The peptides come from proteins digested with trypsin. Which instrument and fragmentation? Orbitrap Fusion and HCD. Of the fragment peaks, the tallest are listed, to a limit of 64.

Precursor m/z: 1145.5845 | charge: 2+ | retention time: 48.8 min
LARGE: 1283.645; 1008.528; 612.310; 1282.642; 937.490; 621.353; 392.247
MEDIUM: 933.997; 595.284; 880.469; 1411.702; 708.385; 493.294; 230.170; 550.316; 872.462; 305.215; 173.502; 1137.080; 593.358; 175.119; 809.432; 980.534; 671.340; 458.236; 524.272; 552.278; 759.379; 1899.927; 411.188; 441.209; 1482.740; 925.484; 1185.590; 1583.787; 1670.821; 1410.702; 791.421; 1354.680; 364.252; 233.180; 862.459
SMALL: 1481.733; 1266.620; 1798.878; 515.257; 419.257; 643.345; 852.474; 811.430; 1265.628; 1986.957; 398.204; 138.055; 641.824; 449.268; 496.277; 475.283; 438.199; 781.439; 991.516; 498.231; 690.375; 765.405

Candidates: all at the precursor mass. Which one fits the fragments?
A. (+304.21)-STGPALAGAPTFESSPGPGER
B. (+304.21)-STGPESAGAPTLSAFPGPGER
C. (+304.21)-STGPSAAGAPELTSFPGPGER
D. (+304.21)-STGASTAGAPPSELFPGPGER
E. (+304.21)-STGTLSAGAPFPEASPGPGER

(D)

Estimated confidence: 99%
Explained peaks:
175.12 y1
458.24 y4
515.26 y5
612.31 y6
759.38 y7
872.46 y8
1185.59 y11
1282.64 y12
641.82 y12^2
1410.70 y14
1481.73 y15
392.25 b1
493.29 b2
550.32 b3
621.35 b4
708.39 b5
809.43 b6
880.47 b7
937.49 b8
1008.53 b9
441.21 y4-NH3
498.23 y5-NH3
595.28 y6-NH3
1265.63 y12-NH3
475.28 b2-H2O
690.38 b5-H2O
791.42 b6-H2O
862.46 b7-H2O
364.25 a1
593.36 a4
781.44 a6
852.47 a7
980.53 a9
1137.08 p-NH3^2
411.19 internal-PPSE
438.20 internal-PGPGE
524.27 internal-PPSEL
671.34 internal-PPSELF
305.22 cleaved tag
1266.62 y12-NH3 iso1
1283.65 y12 iso1
1482.74 y15 iso1